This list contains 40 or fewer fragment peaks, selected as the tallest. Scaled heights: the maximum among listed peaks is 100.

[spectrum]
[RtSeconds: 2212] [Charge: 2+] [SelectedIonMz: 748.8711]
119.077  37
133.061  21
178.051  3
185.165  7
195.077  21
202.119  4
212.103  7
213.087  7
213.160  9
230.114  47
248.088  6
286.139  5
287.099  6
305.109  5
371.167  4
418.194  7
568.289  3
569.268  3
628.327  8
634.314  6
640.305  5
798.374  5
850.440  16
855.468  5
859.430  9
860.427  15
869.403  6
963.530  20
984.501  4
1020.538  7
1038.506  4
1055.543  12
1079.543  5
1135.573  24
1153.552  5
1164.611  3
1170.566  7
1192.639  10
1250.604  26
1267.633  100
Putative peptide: TQPDAERAPLLGDN, probability 99%
Precursor error: +0.6 ppm
Bond coverage: 11 of 13
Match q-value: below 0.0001
Source protein: ATP synthase F0 (SMACR_00759, A0A8S8ZV72)
Cleavage: one end was not made by the enzyme
Stretches of unproven order: T1-Q2, P9-L10
Peak labels: {"133.06": "y1", "248.09": "y2", "305.11": "y3", "418.19": "y4", "628.33": "y6", "855.47": "y8", "984.50": "y9", "1055.54": "y10", "1170.57": "y11", "1267.63": "y12", "634.31": "y12++", "230.11": "b2", "798.37": "b7", "869.40": "b8", "1079.54": "b10", "1192.64": "b11", "287.10": "y3-H2O", "1038.51": "y10-NH3", "1153.55": "y11-NH3", "1250.60": "y12-NH3", "212.10": "b2-H2O", "213.09": "b2-NH3", "202.12": "a2", "286.14": "internal LGD", "569.27": "internal PDAER", "640.31": "internal PDAERA"}

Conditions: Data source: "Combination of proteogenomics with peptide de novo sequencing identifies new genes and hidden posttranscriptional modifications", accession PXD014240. The sample is from Sordaria macrospora. Sample details: strain: R19027 (wild type); genotype: wild type; genome: PRJNA391581; material: mycelium; time: 7 days; medium: BMM liquid medium; method: trypsin digestion, pH 8. Cleaved with trypsin.